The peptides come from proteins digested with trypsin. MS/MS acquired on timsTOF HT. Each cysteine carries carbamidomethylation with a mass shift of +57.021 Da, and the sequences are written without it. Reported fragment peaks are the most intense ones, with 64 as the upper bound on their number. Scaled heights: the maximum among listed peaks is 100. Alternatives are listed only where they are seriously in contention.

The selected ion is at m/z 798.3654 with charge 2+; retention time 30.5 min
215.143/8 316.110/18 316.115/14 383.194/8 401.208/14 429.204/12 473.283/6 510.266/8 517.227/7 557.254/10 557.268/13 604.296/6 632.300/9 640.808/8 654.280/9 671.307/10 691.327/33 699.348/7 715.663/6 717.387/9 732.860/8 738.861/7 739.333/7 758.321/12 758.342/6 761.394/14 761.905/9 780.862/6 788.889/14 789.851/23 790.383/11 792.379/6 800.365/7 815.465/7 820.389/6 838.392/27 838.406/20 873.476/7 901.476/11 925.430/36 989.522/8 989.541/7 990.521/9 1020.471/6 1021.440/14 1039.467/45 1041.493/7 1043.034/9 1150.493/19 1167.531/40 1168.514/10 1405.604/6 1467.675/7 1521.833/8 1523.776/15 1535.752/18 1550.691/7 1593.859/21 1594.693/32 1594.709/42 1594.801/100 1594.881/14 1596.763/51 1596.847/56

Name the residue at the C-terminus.
That is lysine (K).

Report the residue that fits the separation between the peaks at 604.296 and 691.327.
gap=87.031; residue=serine (S); residue mass=87.032

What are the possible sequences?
{"ADEIQNSFSDENVK": 0.99}

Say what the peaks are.
604.296 is y5 | 691.327 is y6 | 838.392 is y7 | 925.430 is y8 | 1039.467 is y9 | 1167.531 is y10 | 640.808 is y11 2+ | 316.115 is b3 | 429.204 is b4 | 557.254 is b5 | 671.307 is b6 | 758.342 is b7 | 820.389 is y7-H2O | 1021.440 is y9-H2O | 1150.493 is y10-NH3 | 632.300 is y11-NH3 2+ | 654.280 is b6-NH3 | 789.851 is prec-NH3 2+

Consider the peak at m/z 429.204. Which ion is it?
The peak at m/z 429.204 belongs to b4, i.e. the first 4 residues (ADEI), charge 1+.

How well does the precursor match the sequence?
Calc. m/z 798.3628, error +3.2 ppm.

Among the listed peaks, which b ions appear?
b3, b4, b5, b6 and b7.